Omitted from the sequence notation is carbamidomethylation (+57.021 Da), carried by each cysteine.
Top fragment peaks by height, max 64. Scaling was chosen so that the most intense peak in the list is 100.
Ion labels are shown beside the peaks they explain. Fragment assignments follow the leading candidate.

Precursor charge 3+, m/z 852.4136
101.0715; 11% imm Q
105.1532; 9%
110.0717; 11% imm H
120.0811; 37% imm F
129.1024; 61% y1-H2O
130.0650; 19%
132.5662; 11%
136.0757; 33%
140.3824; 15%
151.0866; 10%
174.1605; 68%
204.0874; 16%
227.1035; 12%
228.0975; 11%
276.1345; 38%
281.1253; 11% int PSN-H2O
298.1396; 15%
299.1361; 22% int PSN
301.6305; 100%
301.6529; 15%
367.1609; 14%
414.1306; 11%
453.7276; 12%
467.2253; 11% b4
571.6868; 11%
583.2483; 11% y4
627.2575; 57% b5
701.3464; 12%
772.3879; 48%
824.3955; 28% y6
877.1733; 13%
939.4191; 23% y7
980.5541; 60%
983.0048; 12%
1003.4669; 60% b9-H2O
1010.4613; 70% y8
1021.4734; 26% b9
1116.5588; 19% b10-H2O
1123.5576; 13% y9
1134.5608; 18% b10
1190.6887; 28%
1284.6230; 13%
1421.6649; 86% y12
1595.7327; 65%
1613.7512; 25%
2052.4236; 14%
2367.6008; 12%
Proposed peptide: LSEHCPPLSLPSNLADLQEFCK (confidence 90%)
Molecular formula: C111H175N29O36S2; Calculated mass: 2554.2196 Da; Precursor error: -0.2 ppm; Bonds covered: 9 of 21; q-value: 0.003; Peptide ends: one end was not made by the enzyme

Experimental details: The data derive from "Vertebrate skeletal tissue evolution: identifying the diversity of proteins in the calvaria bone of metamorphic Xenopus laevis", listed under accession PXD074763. Source species: Xenopus laevis. Recorded for this sample: material: calvaria bone (frontoparietal); time: stage NF60 (metamorphic tadpole). Digestion of the proteins employed trypsin. Data were collected on Q Exactive HF-X. Where isotope peaks gave a fragment's charge, it was converted to its singly charged m/z.